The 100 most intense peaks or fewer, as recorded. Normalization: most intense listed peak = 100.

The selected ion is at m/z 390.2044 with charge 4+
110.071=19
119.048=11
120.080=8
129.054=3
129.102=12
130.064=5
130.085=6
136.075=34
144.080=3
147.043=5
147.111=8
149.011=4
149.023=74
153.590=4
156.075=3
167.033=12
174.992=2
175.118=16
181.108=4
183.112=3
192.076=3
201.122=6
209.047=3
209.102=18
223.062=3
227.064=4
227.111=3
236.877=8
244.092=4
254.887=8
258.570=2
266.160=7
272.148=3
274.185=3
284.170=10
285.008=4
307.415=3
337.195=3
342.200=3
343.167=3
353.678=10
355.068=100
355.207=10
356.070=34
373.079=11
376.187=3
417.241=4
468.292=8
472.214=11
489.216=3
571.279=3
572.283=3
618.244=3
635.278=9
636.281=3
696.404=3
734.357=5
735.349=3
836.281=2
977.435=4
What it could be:
- YGREEVQDLLAHK, probability 99%
Mods: none
Elemental formula: C68H108N20O22
Calculated mass: 1556.7947 Da
Error: -4.0 ppm
Protein's organism: Nitrospira moscoviensis
Precursor neutral mass: 1556.788 Da
Residues the ladder does not order: Y1-E5
Fragment assignments: 110.071 is imm(H), 129.102 is y1-H2O, 130.085 is y1-NH3, 136.075 is imm(Y), 147.111 is y1, 266.160 is y2-H2O, 284.170 is y2, 337.195 is y3-H2O, 342.200 is internal DLL, 355.207 is y3, 468.292 is y4, 472.214 is internal GREE, 489.216 is b8++, 618.244 is b5-NH3, 635.278 is b5, 636.281 is b5 13C, 696.404 is y6, 734.357 is b6, 977.435 is b8

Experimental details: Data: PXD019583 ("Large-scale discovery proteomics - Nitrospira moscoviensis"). Origin (species): Nitrospira moscoviensis. Sample details: run type: fraction series; strain: M-1; genome: NZ_CP011801.1; material: cells; medium: NOB mineral salts medium with nitrite; setting: membrane bioreactor, steady state; extract: soluble protein fraction, high pH reversed-phase fractionated; fraction: high pH fraction 3. The digesting enzyme was trypsin. For these measurements the instrument was Q Exactive.